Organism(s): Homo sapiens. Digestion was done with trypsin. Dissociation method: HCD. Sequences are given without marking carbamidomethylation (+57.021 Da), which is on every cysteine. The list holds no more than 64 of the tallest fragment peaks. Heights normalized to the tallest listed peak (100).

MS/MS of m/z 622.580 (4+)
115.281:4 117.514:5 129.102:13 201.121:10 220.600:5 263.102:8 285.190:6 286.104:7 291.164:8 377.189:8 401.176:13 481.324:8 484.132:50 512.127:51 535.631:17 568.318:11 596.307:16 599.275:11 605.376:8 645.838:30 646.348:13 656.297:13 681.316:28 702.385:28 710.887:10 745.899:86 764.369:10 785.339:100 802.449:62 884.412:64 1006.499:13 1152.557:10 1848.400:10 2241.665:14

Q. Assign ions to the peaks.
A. 129.10 -> y1-H2O, 201.12 -> internal LS, 285.19 -> internal VGK, 401.18 -> b3, 568.32 -> y16+++, 596.31 -> y11++, 599.28 -> b5, 645.84 -> y12++, 656.30 -> b6, 702.39 -> y13++, 745.90 -> y14++, 764.37 -> y7, 785.34 -> b7, 802.45 -> y15++, 884.41 -> b8, 1006.50 -> y9

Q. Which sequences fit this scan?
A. RDEPTGEVLSLVGKLEGTRMGDK
Confidence: highly likely, 90%

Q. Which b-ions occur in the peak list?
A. b3, b5, b6, b7 and b8.

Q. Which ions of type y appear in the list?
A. y7, y9, y11, y12, y13, y14, y15 and y16.